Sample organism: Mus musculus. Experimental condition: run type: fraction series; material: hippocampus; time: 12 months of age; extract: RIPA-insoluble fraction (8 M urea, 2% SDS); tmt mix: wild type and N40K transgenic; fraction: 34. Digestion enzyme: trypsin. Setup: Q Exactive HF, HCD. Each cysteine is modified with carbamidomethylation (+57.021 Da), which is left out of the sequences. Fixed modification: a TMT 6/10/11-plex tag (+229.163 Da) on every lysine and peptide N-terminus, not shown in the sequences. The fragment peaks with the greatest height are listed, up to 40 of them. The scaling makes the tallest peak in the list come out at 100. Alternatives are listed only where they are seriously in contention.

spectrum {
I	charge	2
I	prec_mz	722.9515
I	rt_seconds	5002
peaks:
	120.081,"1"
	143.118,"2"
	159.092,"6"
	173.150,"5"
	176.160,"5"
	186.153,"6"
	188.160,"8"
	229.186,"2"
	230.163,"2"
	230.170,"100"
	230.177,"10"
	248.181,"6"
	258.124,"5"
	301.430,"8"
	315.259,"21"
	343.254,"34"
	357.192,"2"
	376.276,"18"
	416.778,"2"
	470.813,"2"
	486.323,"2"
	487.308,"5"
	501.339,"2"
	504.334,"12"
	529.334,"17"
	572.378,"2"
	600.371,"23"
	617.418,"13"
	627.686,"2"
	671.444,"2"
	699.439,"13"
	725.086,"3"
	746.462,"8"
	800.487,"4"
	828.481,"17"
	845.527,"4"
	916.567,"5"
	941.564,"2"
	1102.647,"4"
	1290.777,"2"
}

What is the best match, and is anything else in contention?
LWAVELQK
Estimated confidence: 99%

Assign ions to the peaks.
230.17 -> whole tag, 343.25 -> b1+, 600.37 -> b3+, 315.26 -> a1+, 376.28 -> y1+, 828.48 -> b5+, 529.33 -> b2+, 617.42 -> y3+, 699.44 -> b4+, 504.33 -> y2+, 746.46 -> y4+, 159.09 -> imm W, 916.57 -> y6+, 487.31 -> y2-NH3+, 258.12 -> WA internal, 800.49 -> a5+, 1102.65 -> y7+, 845.53 -> y5+, 941.56 -> b6+, 501.34 -> a2+, 357.19 -> WAV internal, 572.38 -> a3+, 671.44 -> a4+, 486.32 -> y2-H2O+